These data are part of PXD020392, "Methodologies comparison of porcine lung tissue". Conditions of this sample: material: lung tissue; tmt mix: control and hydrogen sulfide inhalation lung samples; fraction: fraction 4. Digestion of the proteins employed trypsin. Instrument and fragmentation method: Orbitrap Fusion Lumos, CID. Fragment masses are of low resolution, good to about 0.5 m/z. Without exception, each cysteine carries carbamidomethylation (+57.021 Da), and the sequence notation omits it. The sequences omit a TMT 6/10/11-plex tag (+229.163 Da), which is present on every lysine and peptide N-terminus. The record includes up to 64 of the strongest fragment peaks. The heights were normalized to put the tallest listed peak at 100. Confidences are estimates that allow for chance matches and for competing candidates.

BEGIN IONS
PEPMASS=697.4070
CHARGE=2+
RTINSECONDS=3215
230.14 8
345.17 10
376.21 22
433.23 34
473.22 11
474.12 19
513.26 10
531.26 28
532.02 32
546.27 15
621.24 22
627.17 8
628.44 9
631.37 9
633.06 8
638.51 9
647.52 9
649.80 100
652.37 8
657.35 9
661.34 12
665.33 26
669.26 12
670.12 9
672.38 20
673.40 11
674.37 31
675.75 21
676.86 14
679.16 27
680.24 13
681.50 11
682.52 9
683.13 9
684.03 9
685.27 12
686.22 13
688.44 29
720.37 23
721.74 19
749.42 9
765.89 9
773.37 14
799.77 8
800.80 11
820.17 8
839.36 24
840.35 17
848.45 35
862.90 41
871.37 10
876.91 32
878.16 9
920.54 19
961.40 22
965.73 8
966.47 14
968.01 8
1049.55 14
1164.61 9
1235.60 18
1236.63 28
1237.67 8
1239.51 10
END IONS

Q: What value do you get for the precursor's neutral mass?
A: M = (m/z − 1.00728) × 2 = 1392.799 Da.

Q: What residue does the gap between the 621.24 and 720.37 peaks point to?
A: The spacing of 99.13 matches valine (V), whose residue mass is 99.07.

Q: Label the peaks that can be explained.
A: [(376.21, "y1 +K"), (433.23, "y2 +G"), (546.27, "y3 +I"), (674.37, "y4 +Q"), (773.37, "y5 +V"), (920.54, "y6 +F"), (1049.55, "y7 +E"), (345.17, "b1 +D"), (474.12, "b2 +E"), (621.24, "b3 +F"), (720.37, "b4 +V"), (848.45, "b5 +Q"), (961.40, "b6 +I"), (657.35, "y4-NH3"), (688.44, "precursor-H2O++")]

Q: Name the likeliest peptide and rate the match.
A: DEFVQIGK, probability 0.99

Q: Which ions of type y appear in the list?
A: y1, y2, y3, y4, y5, y6 and y7.

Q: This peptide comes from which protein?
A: Nucleoporin 210 (NUP210, F1SPG4), residues 1487 to 1494; the same sequence is also encoded elsewhere (other genes: 16).